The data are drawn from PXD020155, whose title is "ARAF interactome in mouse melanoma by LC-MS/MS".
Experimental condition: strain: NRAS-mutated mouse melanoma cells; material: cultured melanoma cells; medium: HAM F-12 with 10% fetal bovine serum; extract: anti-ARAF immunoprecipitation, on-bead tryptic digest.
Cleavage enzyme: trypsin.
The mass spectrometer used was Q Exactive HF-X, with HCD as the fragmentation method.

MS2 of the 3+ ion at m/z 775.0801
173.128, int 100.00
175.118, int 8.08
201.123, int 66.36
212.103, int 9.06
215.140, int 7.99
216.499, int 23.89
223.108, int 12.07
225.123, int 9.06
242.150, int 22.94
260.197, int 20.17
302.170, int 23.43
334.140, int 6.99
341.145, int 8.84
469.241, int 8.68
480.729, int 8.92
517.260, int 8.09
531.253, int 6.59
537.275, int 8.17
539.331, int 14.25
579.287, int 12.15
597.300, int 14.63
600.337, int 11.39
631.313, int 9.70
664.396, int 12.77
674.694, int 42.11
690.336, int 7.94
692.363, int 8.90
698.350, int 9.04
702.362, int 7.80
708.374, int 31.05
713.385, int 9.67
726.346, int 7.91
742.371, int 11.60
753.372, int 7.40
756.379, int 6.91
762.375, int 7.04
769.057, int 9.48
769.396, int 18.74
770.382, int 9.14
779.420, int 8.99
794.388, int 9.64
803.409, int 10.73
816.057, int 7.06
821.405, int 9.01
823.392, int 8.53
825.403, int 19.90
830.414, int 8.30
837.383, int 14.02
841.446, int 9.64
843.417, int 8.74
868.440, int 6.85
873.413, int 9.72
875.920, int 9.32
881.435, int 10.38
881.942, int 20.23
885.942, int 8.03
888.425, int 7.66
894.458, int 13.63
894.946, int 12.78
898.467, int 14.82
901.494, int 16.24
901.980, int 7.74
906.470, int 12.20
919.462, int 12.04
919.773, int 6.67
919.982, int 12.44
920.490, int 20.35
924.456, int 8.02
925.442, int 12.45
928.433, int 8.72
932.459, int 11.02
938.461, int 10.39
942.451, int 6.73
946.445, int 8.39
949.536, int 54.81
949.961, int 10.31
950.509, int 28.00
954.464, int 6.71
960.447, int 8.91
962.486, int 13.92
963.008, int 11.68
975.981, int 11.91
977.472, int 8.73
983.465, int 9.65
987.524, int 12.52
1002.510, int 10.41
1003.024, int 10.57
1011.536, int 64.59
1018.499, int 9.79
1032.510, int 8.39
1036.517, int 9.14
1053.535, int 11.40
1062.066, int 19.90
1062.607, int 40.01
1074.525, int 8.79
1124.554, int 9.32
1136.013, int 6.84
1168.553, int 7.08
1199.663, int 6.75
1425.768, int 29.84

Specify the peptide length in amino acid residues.
20 residues.

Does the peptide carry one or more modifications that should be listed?
No.

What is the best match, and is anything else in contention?
- SITPNEKQPEHLGLDQYIIK: secure, 99%

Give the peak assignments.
[(260.197, "y2 +IK"), (664.396, "y5 +QYI"), (779.420, "y6 +D"), (949.536, "y8 +GL"), (1062.607, "y9 +L"), (1199.663, "y10 +H"), (600.337, "y10 2+"), (1425.768, "y12 +PE"), (713.385, "y12 2+"), (963.008, "y16 2+"), (1011.536, "y17 2+ +P"), (674.694, "y17 3+"), (1062.066, "y18 2+ +T"), (708.374, "y18 3+"), (201.123, "b2 +SI"), (302.170, "b3 +T"), (898.467, "b8"), (1124.554, "b10 +PE"), (631.313, "b11 2+ +H"), (830.414, "b15 2+"), (894.458, "b16 2+ +Q"), (975.981, "b17 2+ +Y"), (1032.510, "b18 2+ +I"), (1003.024, "y17-NH3 2+"), (1053.535, "y18-NH3 2+"), (753.372, "b7-NH3"), (881.435, "b8-NH3"), (821.405, "b15-H2O 2+"), (885.942, "b16-NH3 2+"), (173.128, "a2"), (769.396, "precursor-NH3 3+"), (212.103, "int(PN)"), (215.140, "int(IT)"), (341.145, "int(PNE)"), (469.241, "int(PNEK)"), (597.300, "int(PNEKQ)")]